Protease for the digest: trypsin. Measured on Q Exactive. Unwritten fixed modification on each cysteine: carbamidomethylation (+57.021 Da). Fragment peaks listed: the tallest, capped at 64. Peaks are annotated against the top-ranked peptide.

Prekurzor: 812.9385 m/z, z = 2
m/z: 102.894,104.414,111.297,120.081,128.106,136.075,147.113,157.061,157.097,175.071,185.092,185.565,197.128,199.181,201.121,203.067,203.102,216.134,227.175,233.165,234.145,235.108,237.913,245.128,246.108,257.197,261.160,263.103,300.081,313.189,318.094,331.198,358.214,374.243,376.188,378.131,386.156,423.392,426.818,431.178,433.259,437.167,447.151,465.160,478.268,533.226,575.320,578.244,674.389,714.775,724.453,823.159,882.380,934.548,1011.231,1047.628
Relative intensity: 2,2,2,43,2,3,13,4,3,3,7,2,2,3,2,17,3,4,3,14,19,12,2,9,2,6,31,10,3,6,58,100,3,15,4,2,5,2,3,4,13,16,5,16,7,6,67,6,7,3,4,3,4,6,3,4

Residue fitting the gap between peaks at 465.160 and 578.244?
Observed difference: 113.084. Matching residue: leucine or isoleucine (L/I). Residue mass: 113.084.

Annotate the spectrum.
147.11 (y1) | 234.15 (y2) | 331.20 (y3) | 478.27 (y4) | 575.32 (y5) | 674.39 (y6) | 934.55 (y8) | 1047.63 (y9) | 203.07 (b2) | 318.09 (b3) | 465.16 (b4) | 578.24 (b5) | 216.13 (y2-H2O) | 313.19 (y3-H2O) | 300.08 (b3-H2O) | 447.15 (b4-H2O) | 175.07 (a2) | 437.17 (a4) | 157.10 (internal PS-CO) | 185.09 (internal PS) | 197.13 (internal VP) | 199.18 (internal LI-CO) | 227.18 (internal LI) | 233.17 (internal FL-CO) | 235.11 (internal DF-CO) | 245.13 (internal PF) | 261.16 (internal FL) | 263.10 (internal DF) | 374.24 (internal FLI) | 376.19 (internal DFL) | 378.13 (internal DDF) | 120.08 (immonium F)

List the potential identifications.
SDDFLIFLVPFPSK (99%)

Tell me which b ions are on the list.
b2, b3, b4 and b5.

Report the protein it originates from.
VWFA domain-containing protein (TPHV1_30237, A0A0B7GXM1, Treponema phagedenis), residues 719 to 732; the same sequence is also encoded elsewhere (other genes: 1).

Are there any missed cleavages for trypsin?
No.